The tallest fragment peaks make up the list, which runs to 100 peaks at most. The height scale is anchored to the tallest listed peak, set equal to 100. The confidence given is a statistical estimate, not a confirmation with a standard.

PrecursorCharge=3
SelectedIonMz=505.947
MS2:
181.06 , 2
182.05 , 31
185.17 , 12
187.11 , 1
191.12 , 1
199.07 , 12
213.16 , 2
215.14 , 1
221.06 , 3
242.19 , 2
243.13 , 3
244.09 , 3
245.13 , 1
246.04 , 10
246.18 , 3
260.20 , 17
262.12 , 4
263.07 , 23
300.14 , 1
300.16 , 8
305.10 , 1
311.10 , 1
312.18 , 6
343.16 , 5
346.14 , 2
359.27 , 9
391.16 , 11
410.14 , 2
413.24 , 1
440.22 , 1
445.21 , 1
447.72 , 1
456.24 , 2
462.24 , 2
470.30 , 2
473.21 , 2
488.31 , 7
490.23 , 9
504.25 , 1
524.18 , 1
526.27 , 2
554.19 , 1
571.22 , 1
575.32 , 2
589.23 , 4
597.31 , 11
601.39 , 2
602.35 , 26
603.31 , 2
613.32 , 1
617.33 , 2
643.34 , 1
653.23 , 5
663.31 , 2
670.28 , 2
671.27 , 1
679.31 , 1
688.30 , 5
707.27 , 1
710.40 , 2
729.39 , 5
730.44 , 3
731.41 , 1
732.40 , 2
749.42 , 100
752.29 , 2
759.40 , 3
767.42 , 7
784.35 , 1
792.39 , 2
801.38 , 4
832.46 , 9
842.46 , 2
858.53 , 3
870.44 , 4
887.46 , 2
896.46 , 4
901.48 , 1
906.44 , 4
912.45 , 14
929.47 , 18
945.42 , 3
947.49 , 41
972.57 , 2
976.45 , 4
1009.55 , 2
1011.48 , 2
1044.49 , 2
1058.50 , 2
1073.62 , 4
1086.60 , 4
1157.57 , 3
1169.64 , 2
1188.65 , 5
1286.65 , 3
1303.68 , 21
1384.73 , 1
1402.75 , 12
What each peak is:
246.18 → y2 +VK
359.27 → y3 +L
488.31 → y4 +E
601.39 → y5 +L
730.44 → y6 +E
858.53 → y7 +K
972.57 → y8 +N
1073.62 → y9 +T
1188.65 → y10 +D
1303.68 → y11 +D
1402.75 → y12 +V
213.16 → b2 +LV
1157.57 → b10
470.30 → y4-H2O
1286.65 → y11-NH3
643.34 → y11-H2O(2+)
1384.73 → y12-H2O
185.17 → a2
Leading candidate: LVDDTNKELELVK
Confidence in the match: 99%
Competing matches: none in contention
PTMs: none
Molecular formula: C66H114N16O24
Calculated monoisotopic mass: 1514.8192 Da
Explained intensity: 16%
Bonds covered: 11 of 12
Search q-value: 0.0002

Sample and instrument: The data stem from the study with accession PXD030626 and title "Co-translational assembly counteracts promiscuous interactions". Sample: Saccharomyces cerevisiae. Recorded for this sample: material: affinity pull-down eluate. The digest was prepared with trypsin. Source instrument: Orbitrap Fusion Lumos. The software merged each recognised isotope cluster into one peak at charge 1.